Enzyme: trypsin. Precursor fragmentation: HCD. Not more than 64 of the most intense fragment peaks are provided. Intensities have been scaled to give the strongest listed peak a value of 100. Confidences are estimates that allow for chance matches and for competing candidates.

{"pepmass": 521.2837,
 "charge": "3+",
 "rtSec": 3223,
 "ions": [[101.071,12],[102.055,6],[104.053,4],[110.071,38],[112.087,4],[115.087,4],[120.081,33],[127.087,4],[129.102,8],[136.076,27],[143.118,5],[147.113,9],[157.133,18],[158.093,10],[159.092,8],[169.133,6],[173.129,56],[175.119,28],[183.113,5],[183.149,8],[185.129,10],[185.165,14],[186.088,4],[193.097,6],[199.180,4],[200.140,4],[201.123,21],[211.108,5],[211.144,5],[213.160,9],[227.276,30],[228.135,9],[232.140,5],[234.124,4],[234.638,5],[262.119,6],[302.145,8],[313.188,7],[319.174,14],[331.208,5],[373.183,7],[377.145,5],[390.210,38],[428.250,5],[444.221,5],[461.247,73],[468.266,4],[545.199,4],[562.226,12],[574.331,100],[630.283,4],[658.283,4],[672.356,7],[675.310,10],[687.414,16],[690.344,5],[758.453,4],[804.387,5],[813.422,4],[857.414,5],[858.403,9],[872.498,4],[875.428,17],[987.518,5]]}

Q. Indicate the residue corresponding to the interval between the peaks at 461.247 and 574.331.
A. Here the gap is 113.084, a match for leucine or isoleucine (L/I) with its residue mass of 113.084.

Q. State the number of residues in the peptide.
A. 15 residues.

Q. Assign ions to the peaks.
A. 112.087 [imm. R-NH3], 120.081 [imm. F], 157.133 [int(AI-CO)], 158.093 [y1-NH3], 173.129 [a2], 175.119 [y1], 183.113 [b2-H2O], 185.129 [int(AI)], 185.165 [int(VI-CO)], 186.088 [int(NA)], 200.140 [int(IN-CO)], 201.123 [b2], 213.160 [int(VI)], 228.135 [int(IN)], 234.124 [int(NF-CO)], 262.119 [int(NF)], 302.145 [y3-NH3], 313.188 [int(IAAG)], 319.174 [y3], 373.183 [y4-NH3], 377.145 [int(NFD)], 390.210 [y4], 428.250 [b4], 444.221 [y5-NH3], 461.247 [y5], 574.331 [y6], 672.356 [y13-H2O^2], 687.414 [y7], 690.344 [b6], 758.453 [y8], 804.387 [b7], 857.414 [b8-H2O], 858.403 [b8-NH3], 872.498 [y9], 875.428 [b8], 987.518 [y10]

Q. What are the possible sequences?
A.
* TVINFDNAIIAAGSR | very high